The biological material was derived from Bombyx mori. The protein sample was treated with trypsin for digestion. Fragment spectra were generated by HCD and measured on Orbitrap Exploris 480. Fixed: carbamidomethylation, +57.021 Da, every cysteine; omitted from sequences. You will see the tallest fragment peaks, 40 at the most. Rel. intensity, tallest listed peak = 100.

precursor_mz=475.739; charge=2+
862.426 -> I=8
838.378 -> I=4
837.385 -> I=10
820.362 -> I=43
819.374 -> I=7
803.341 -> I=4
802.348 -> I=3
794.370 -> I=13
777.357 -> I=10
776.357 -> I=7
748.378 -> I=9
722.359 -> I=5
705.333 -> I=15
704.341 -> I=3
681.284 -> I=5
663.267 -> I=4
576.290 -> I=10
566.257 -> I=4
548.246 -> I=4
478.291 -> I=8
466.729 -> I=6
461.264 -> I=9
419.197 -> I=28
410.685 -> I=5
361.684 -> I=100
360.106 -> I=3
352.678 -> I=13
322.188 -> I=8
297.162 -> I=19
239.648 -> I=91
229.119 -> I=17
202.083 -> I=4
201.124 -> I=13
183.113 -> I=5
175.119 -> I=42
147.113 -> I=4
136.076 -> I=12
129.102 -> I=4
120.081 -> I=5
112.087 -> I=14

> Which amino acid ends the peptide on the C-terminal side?
Arginine (R)

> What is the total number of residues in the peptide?
The peptide is 7 residues long.

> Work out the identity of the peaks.
112.09: Imm-R-NH3
120.08: Imm-F
175.12: y1
201.12: a2
229.12: b2
297.16: y4^2
352.68: y5-H2O^2
360.11: internal-DED
361.68: y5^2
410.69: y6-NH3^2
419.20: y6^2
461.26: y3-NH3
478.29: y3
548.25: internal-EDFR
576.29: y4-NH3
705.33: y5-NH3
722.36: y5
776.36: b6
819.37: y6-H2O
820.36: y6-NH3
837.39: y6

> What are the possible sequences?
- IDEDFRR	0.95

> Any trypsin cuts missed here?
Yes: after R6 (1 in all).

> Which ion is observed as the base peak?
The peak at m/z 361.684 is y5^2: the last 5 residues (EDFRR), charge 2+.

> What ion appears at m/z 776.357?
At m/z 776.357: b6, corresponding to the first 6 residues (IDEDFR), charge 1+.

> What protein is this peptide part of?
Apolipophorins (A0A8R2AHC4), residues 2428 to 2434 (shared; other genes: 2).